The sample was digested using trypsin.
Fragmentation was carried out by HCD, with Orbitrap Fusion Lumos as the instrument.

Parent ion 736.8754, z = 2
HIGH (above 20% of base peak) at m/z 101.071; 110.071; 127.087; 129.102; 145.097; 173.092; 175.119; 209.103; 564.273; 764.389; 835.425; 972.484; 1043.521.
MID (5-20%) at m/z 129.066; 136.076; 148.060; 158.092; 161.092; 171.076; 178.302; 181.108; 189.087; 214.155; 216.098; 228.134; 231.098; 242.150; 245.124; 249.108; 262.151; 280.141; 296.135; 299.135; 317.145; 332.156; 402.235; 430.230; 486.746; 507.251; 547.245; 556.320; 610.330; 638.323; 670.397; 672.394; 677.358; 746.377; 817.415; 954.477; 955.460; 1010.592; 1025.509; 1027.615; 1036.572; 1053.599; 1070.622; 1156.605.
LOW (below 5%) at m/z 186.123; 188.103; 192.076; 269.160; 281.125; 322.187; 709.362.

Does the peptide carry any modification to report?
No, none.

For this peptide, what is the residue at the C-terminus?
Arginine, i.e. R.

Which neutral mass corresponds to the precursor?
Evaluating 2 × (m/z − 1.00728) gives 1471.736 Da.

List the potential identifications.
  TSQLAHASIGGTSSR, high

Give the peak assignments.
101.071 -> immonium Q; 110.071 -> immonium H; 158.092 -> y1-NH3+; 161.092 -> a2+; 171.076 -> b2-H2O+; 175.119 -> y1+; 181.108 -> internal AH-CO; 188.103 -> internal SQ-CO; 189.087 -> b2+; 209.103 -> internal AH; 214.155 -> internal QL-CO; 216.098 -> internal SQ; 228.134 -> internal IGG; 242.150 -> internal QL; 245.124 -> y2-NH3+; 262.151 -> y2+; 280.141 -> internal AHA; 296.135 -> internal HAS; 299.135 -> b3-H2O+; 317.145 -> b3+; 322.187 -> internal LAH; 332.156 -> y3-NH3+; 402.235 -> a4+; 430.230 -> b4+; 486.746 -> y10++; 507.251 -> y5+; 547.245 -> y6-NH3+; 564.273 -> y6+; 610.330 -> a6+; 638.323 -> b6+; 677.358 -> y7+; 709.362 -> b7+; 746.377 -> y8-H2O+; 764.389 -> y8+; 817.415 -> y9-H2O+; 835.425 -> y9+; 954.477 -> y10-H2O+; 955.460 -> y10-NH3+; 972.484 -> y10+; 1025.509 -> y11-H2O+; 1043.521 -> y11+; 1156.605 -> y12+